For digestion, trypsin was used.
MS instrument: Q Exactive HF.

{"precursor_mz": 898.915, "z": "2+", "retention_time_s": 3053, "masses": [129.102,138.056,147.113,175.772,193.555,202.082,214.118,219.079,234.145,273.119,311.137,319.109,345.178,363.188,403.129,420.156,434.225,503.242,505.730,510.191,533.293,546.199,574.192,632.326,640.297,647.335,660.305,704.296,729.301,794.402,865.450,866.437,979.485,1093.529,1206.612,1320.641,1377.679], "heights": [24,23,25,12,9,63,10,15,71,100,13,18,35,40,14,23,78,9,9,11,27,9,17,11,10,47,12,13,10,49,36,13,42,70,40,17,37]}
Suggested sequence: SNAM[Oxidation]GNLNNAFNVAESK
Conf.: 0.99
Other possibilities: nothing close
PTMs: oxidation on M4 | Chemical formula: C73H117N23O28S | Backbone bonds with an ion: 15 of 16 | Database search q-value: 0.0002 | Residues whose order the peaks leave open: S1-N2
Matched peaks: y_1 (147.113) | y_2 (234.145) | y_3 (363.188) | y_4 (434.225) | y_5 (533.293) | y_6 (647.335) | y_7 (794.402) | y_8 (865.450) | y_9 (979.485) | y_10 (1093.529) | y_11 (1206.612) | y_12 (1320.641) | y_13 (1377.679) | b_2 (202.082) | b_3 (273.119) | b_4 (420.156) | b_7 (704.296) | y_1-H2O (129.102) | y_3-H2O (345.178) | b_4-NH3 (403.129) | b_6-NH3 (574.192) | internal-NV (214.118) | internal-AM[Oxidation] (219.079) | internal-M[Oxidation]GN (319.109)